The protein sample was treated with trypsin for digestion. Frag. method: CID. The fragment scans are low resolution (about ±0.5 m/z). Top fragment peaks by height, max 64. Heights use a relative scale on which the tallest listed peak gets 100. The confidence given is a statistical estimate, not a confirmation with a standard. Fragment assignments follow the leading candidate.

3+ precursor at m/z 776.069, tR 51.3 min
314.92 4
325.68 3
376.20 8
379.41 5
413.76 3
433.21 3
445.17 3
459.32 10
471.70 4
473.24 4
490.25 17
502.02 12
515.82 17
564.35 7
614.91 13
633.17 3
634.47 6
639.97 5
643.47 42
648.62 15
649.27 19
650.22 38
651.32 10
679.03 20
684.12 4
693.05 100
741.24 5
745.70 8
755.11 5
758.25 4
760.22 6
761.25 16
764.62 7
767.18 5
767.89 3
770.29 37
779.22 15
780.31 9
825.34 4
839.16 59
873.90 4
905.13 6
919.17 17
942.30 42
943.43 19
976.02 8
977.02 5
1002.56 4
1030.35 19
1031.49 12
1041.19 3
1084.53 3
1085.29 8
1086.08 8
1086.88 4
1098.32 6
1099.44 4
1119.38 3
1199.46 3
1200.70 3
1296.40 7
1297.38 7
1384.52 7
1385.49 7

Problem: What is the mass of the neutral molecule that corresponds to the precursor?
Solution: By the relation M = (m/z − 1.00728) × 3, M is 2325.185 Da.

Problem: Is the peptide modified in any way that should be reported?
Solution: Yes. What should be reported: a TMT 6/10/11-plex tag on the N-terminus, carbamidomethylation on C5, carbamidomethylation on C13 and a TMT 6/10/11-plex tag on K15.

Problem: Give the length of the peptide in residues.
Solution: Number of residues: 15.

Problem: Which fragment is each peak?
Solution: {"y1 +K[+229.1629]": 376.20, "y2 +N": 490.25, "y3 +C[+57.0215]": 650.22, "y3++": 325.68, "y4 +E": 779.22, "y5 +Y": 942.30, "y5++": 471.70, "y7 +GV": 1098.32, "y8 +T": 1199.46, "y9 +P": 1296.40, "y9++": 649.27, "b5++": 459.32, "b6 +L": 1030.35, "b6++": 515.82, "b7++ +P": 564.35, "b8++ +T": 614.91, "b9++ +G": 643.47, "b10 +V": 1384.52, "b10++": 693.05, "b12++ +YE": 839.16, "b13++ +C[+57.0215]": 919.17, "b14++ +N": 976.02, "y2-NH3": 473.24, "y3-NH3": 633.17, "y4-H2O": 761.25, "precursor-H2O+++": 770.29, "y3 M+1": 651.32, "y4 M+1": 780.31, "y5 M+1": 943.43, "b6 M+1": 1031.49, "y7 M+1": 1099.44, "b10 M+1": 1385.49}

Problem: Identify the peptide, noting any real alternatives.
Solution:
  [+229.1629]-RLEEC[+57.0215]LPTGVYEC[+57.0215]NK[+229.1629] (0.99)

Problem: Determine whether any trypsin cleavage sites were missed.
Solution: 1 left uncut: after R1.

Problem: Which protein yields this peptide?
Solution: Histone-lysine N-methyltransferase SETDB1 (Setdb1, O88974), residues 786 to 800.

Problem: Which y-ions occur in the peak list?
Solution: y1, y2, y3, y4, y5, y7, y8 and y9.

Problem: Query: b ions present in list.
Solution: b5, b6, b7, b8, b9, b10, b12, b13 and b14.